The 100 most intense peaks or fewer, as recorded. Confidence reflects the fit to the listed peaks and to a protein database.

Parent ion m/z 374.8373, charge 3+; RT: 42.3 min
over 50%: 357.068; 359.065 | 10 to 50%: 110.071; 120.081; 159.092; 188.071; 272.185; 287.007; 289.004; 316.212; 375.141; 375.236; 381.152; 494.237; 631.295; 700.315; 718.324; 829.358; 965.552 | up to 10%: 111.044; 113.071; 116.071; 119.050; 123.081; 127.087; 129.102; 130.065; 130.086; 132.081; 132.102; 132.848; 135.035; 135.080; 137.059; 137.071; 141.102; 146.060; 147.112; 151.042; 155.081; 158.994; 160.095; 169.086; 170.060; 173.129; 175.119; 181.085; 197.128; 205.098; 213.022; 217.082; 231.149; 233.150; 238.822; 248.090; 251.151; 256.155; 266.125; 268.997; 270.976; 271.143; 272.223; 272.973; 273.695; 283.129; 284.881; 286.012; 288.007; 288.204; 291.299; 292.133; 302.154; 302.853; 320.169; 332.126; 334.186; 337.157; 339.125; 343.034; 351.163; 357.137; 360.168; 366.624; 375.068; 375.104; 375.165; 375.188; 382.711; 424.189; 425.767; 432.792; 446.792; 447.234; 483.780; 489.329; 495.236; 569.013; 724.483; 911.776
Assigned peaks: imm(H) at 110.07, imm(W) at 159.09, imm(W) isotope at 160.10, y1 at 205.10, b2 at 266.13, b3 at 381.15, b7^2 at 424.19, b4 at 494.24, b4 isotope at 495.24, b5 at 631.30, b6-H2O at 700.32, b6 at 718.32, b7-H2O at 829.36
Best match: HQDLHSEAW (99%)
Chemical formula: C49H67N15O16; Theoretical neutral mass: 1121.4890 Da; Protein's organism: Homo sapiens; Neutral mass: 1121.490 Da; Order not shown by the fragments: H1-Q2

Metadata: The material is from Homo sapiens. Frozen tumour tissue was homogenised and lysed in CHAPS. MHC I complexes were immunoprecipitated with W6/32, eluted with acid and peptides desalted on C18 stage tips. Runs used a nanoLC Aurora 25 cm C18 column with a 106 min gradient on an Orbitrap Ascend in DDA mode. Conditions of this sample: material: primary tumor tissue (colon); clinical group: gastrointestinal stromal tumor; extract: HLA class I peptides (W6/32 immunoprecipitation). The peptides were measured without protease digestion. Instrument | Orbitrap Ascend.